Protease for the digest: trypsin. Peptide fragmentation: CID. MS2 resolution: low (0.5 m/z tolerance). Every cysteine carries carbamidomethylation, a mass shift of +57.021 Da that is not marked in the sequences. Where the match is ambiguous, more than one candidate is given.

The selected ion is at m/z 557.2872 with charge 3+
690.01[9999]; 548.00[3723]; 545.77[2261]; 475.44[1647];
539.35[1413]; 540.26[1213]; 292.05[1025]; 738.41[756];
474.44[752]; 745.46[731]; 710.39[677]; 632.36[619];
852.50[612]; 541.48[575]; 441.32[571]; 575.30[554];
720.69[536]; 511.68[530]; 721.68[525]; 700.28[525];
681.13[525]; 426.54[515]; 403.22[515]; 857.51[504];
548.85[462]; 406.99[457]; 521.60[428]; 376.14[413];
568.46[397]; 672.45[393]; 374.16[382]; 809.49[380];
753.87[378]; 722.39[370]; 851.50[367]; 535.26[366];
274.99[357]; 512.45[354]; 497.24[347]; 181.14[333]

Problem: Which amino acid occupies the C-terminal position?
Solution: Arginine (R).

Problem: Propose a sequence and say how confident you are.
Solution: YQDQLNVVAVHMPR 0.99

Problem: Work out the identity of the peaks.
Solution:
y12(2+): 690.01
b2: 292.05
y6: 710.39
y11(2+): 632.36
y3: 403.22
y10(2+): 568.46
y7: 809.49
y13(2+): 753.87
b4: 535.26

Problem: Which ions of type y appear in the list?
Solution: y3, y6, y7, y10, y11, y12 and y13.